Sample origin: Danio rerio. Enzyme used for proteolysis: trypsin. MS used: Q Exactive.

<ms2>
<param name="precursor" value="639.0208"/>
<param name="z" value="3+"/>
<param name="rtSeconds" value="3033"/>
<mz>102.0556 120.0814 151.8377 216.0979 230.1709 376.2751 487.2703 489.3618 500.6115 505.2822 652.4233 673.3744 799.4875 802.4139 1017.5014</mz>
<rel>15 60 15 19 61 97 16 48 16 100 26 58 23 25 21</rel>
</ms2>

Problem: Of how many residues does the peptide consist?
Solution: 13 residues long.

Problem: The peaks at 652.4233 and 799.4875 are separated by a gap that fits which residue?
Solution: Peak-to-peak difference 147.0642; matches phenylalanine (F), residue mass 147.0684.

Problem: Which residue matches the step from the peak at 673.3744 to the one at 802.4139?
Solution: The observed gap, 129.0395, agrees with the residue mass of glutamate (E), 129.0426.

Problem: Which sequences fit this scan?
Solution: [TMT6plex]-STSPAESQVFYLK[TMT6plex]
Confidence: 99%

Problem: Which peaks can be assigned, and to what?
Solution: 505.2822 = b3; 376.2751 = y1; 230.1709 = whole tag; 120.0814 = imm F; 673.3744 = b5; 489.3618 = y2; 652.4233 = y3; 802.4139 = b6; 799.4875 = y4; 1017.5014 = b8; 216.0979 = int(SQ); 487.2703 = b3-H2O; 102.0556 = imm E

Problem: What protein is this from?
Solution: 14-3-3 protein zeta/delta (ywhaz, B8JLJ3), residues 107 to 119.